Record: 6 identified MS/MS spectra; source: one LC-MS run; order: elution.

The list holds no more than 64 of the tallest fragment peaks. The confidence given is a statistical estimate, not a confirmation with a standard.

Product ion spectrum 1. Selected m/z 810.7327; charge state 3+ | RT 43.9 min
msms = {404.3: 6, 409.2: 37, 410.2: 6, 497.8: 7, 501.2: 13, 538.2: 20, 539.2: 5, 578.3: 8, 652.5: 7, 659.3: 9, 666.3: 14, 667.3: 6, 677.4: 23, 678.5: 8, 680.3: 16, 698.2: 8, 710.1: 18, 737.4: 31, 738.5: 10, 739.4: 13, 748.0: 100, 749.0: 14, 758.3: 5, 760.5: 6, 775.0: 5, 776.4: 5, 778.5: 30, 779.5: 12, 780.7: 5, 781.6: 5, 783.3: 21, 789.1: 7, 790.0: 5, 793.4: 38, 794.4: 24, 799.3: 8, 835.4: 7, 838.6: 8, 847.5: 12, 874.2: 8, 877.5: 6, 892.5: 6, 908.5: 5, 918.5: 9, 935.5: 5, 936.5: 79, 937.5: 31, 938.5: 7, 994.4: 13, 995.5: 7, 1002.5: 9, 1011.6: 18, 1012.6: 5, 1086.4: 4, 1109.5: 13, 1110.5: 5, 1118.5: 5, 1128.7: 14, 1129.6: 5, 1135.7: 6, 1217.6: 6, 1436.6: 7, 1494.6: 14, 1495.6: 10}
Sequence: [TMTpro]-ATTVTGTPC[Carbamidomethyl]QDWAAQEPHR
Confidence: very high, 99%
Annotation: 409.2 (y3+) | 538.2 (y4+) | 666.3 (y5+) | 737.4 (y6+) | 994.4 (y8+) | 497.8 (y8++) | 1109.5 (y9+) | 1494.6 (y12+) | 748.0 (y12++) | 877.5 (y15++) | 578.3 (b3+) | 677.4 (b4+) | 778.5 (b5+) | 835.4 (b6+) | 936.5 (b7+) | 1436.6 (b11+) | 847.5 (b13++) | 1011.6 (b16++) | 1128.7 (b18++) | 659.3 (b4-H2O+) | 760.5 (b5-H2O+) | 652.5 (b10-H2O++) | 710.1 (b11-H2O++) | 838.6 (b13-H2O++) | 1002.5 (b16-H2O++) | 908.5 (a7+) | 410.2 (y3+ iso1) | 539.2 (y4+ iso1) | 667.3 (y5+ iso1) | 678.5 (b4+ iso1) | 738.5 (y6+ iso1) | 779.5 (b5+ iso1) | 937.5 (b7+ iso1) | 995.5 (y8+ iso1) | 1110.5 (y9+ iso1) | 1495.6 (y12+ iso1)

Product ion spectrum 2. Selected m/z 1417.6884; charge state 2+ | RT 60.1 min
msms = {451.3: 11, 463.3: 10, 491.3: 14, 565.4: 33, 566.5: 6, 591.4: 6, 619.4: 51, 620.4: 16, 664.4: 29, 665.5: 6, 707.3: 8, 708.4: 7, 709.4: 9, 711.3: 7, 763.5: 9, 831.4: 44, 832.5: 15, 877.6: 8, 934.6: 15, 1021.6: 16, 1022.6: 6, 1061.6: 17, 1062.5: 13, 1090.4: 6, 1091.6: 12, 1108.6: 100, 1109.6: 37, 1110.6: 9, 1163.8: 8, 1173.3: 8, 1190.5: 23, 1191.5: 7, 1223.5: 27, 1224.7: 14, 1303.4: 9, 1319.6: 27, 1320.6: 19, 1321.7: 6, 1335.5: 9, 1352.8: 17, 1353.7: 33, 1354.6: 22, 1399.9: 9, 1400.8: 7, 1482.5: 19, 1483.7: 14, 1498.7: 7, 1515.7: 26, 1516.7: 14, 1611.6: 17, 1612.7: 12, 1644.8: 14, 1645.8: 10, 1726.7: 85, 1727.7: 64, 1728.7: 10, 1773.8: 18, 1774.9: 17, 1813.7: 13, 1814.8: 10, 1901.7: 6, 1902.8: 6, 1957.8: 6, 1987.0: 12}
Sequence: [TMTpro]-WQPDTEEEYEDSSGNVVNK[TMTpro]
Confidence: very high, 99%
Annotation: 451.3 (y1+) | 565.4 (y2+) | 664.4 (y3+) | 763.5 (y4+) | 877.6 (y5+) | 934.6 (y6+) | 1021.6 (y7+) | 1108.6 (y8+) | 1223.5 (y9+) | 1352.8 (y10+) | 1515.7 (y11+) | 1644.8 (y12+) | 1773.8 (y13+) | 491.3 (b1+) | 619.4 (b2+) | 831.4 (b4+) | 1061.6 (b6+) | 1190.5 (b7+) | 1319.6 (b8+) | 1611.6 (b10+) | 1726.7 (b11+) | 1813.7 (b12+) | 1957.8 (b14+) | 1091.6 (y8-NH3+) | 1498.7 (y11-NH3+) | 1987.0 (y15-NH3+) | 1163.8 (y18-H2O++) | 463.3 (a1+) | 591.4 (a2+) | 566.5 (y2+ iso1) | 620.4 (b2+ iso1) | 665.5 (y3+ iso1) | 832.5 (b4+ iso1) | 1022.6 (y7+ iso1) | 1062.5 (b6+ iso1) | 1109.6 (y8+ iso1) | 1191.5 (b7+ iso1) | 1224.7 (y9+ iso1) | 1320.6 (b8+ iso1) | 1516.7 (y11+ iso1) | 1612.7 (b10+ iso1) | 1645.8 (y12+ iso1) | 1727.7 (b11+ iso1) | 1774.9 (y13+ iso1) | 1814.8 (b12+ iso1)

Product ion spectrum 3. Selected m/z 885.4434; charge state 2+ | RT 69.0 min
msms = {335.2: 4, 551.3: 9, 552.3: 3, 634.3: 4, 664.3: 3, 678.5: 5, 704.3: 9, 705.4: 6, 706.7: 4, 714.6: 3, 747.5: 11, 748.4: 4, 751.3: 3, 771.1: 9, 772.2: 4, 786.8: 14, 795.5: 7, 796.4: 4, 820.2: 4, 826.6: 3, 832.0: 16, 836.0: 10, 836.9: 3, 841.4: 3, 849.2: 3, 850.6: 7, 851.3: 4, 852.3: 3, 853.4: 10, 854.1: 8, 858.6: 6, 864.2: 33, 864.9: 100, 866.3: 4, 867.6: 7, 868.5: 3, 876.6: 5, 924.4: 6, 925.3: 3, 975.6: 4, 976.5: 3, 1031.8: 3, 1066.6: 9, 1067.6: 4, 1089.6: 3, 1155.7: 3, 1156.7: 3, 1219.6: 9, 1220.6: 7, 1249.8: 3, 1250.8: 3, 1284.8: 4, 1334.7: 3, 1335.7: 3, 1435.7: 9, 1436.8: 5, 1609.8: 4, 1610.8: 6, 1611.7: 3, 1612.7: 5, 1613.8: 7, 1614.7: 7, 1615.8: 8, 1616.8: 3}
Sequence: [TMTpro]-MDLMVGDEASELR
Confidence: high, 90%
Annotation: 704.3 (y6+) | 975.6 (y9+) | 1219.6 (y11+) | 1334.7 (y12+) | 551.3 (b2+) | 664.3 (b3+) | 795.5 (b4+) | 1066.6 (b7+) | 1089.6 (y10-NH3+) | 1335.7 (b10-H2O+) | 552.3 (b2+ iso1) | 796.4 (b4+ iso1) | 976.5 (y9+ iso1) | 1067.6 (b7+ iso1) | 1220.6 (y11+ iso1)

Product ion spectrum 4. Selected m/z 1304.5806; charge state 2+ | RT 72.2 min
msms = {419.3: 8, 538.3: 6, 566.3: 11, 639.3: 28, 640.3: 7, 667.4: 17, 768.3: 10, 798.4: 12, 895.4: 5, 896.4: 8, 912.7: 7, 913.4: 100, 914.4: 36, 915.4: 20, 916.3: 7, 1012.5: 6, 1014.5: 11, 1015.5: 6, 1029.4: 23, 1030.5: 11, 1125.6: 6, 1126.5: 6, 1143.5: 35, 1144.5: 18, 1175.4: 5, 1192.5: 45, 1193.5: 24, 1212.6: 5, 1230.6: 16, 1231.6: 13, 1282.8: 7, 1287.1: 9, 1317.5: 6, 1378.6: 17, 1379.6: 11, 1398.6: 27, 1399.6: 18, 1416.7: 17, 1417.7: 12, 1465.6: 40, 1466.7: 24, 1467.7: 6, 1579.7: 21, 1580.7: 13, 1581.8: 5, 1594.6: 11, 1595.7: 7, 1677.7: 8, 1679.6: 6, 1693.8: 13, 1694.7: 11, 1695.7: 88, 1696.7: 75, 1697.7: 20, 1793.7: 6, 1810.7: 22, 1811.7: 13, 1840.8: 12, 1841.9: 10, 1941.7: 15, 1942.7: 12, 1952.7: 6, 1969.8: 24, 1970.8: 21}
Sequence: [TMTpro]-NFTMDTESSVYNFEGEDYR
Confidence: very high, 99%
Annotation: 639.3 (y5+) | 768.3 (y6+) | 1029.4 (y8+) | 1192.5 (y9+) | 1378.6 (y11+) | 1465.6 (y12+) | 1594.6 (y13+) | 1695.7 (y14+) | 1810.7 (y15+) | 1941.7 (y16+) | 419.3 (b1+) | 566.3 (b2+) | 667.4 (b3+) | 798.4 (b4+) | 913.4 (b5+) | 1014.5 (b6+) | 1143.5 (b7+) | 1230.6 (b8+) | 1317.5 (b9+) | 1416.7 (b10+) | 1579.7 (b11+) | 1693.8 (b12+) | 1840.8 (b13+) | 1969.8 (b14+) | 1012.5 (y8-NH3+) | 1175.4 (y9-NH3+) | 1677.7 (y14-H2O+) | 1793.7 (y15-NH3+) | 895.4 (b5-H2O+) | 896.4 (b5-NH3+) | 1125.6 (b7-H2O+) | 1212.6 (b8-H2O+) | 1398.6 (b10-H2O+) | 1952.7 (b14-NH3+) | 538.3 (a2+) | 640.3 (y5+ iso1) | 914.4 (b5+ iso1) | 1015.5 (b6+ iso1) | 1030.5 (y8+ iso1) | 1144.5 (b7+ iso1) | 1193.5 (y9+ iso1) | 1231.6 (b8+ iso1) | 1379.6 (y11+ iso1) | 1417.7 (b10+ iso1) | 1466.7 (y12+ iso1) | 1580.7 (b11+ iso1) | 1595.7 (y13+ iso1) | 1694.7 (b12+ iso1) | 1696.7 (y14+ iso1) | 1811.7 (y15+ iso1) | 1841.9 (b13+ iso1) | 1942.7 (y16+ iso1) | 1970.8 (b14+ iso1)

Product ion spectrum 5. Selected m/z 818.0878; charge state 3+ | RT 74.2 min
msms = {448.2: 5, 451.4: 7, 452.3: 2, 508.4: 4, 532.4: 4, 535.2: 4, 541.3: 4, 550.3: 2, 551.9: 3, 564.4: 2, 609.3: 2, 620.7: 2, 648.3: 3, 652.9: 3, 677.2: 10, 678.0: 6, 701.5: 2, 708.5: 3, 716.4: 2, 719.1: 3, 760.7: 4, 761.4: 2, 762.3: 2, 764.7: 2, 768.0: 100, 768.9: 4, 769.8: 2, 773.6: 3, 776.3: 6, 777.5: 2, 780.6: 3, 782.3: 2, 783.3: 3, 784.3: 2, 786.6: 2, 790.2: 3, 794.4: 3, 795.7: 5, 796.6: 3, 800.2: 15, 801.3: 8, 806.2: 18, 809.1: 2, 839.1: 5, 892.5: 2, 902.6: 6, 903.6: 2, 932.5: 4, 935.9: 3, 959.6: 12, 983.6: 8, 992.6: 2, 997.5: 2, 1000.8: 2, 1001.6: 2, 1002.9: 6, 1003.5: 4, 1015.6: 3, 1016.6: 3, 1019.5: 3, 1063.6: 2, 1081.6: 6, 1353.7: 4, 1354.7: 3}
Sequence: [TMTpro]-DLAQAVLSDSESGVQLSGSER
Confidence: high, 90%
Annotation: 448.2 (y4+) | 535.2 (y5+) | 648.3 (y6+) | 776.3 (y7+) | 932.5 (y9+) | 1019.5 (y10+) | 902.6 (b6+) | 1015.6 (b7+) | 652.9 (b10++) | 839.1 (b14++) | 959.6 (b16++) | 777.5 (y7+ iso1) | 903.6 (b6+ iso1) | 1016.6 (b7+ iso1)

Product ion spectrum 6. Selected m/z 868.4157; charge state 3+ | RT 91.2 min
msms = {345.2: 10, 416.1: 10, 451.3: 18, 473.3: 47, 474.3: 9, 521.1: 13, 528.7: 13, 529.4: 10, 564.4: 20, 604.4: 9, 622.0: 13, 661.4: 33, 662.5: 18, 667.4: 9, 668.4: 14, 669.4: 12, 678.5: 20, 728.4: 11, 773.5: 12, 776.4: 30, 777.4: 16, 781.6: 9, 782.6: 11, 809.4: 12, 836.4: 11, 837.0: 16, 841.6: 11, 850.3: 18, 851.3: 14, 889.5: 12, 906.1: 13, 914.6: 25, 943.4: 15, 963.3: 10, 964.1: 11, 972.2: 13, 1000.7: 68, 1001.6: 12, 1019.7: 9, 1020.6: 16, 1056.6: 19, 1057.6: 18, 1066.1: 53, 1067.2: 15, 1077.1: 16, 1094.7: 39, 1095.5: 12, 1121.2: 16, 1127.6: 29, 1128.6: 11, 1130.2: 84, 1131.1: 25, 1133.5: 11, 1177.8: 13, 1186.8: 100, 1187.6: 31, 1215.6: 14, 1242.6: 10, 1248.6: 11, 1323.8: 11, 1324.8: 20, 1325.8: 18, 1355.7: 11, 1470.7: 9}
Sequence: [TMTpro]-EM[Oxidation]FSQLADLDDELDGMGAIGR
Confidence: very high, 99%
Annotation: 345.2 (y3+) | 473.3 (y5+) | 604.4 (y6+) | 661.4 (y7+) | 776.4 (y8+) | 889.5 (y9+) | 1133.5 (y11+) | 1248.6 (y12+) | 728.4 (b3+) | 943.4 (b5+) | 1056.6 (b6+) | 1127.6 (b7+) | 1242.6 (b8+) | 1355.7 (b9+) | 1470.7 (b10+) | 914.6 (b13++) | 972.2 (b14++) | 1000.7 (b15++) | 1066.1 (b16++) | 1094.7 (b17++) | 1130.2 (b18++) | 1186.8 (b19++) | 1121.2 (b18-H2O++) | 1177.8 (b19-H2O++) | 474.3 (y5+ iso1) | 662.5 (y7+ iso1) | 777.4 (y8+ iso1) | 1128.6 (b7+ iso1)

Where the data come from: This sample is of Homo sapiens origin. The study tested whether extending the post-mortem interval from 12 to 18 hours changes transcript and protein abundance in human donor retinas. Paired eyes from 7 donors were used: the right eye retina was preserved at 12 hours and the left eye at 18 hours. Proteins were measured by TMTpro 16-plex quantitative proteomics, with all samples in one multiplex split into high-pH fractions. Sample details: material: retina (macular punch inferior to fovea); mixed in multiplex: post-mortem interval 12 h and 18 h, 7 donors; fraction: high pH fraction 20% acetonitrile. Digestion protease: trypsin. The mass spectrometer used was Orbitrap Eclipse, with CID as the fragmentation method. MS2 resolution: low (0.5 m/z tolerance).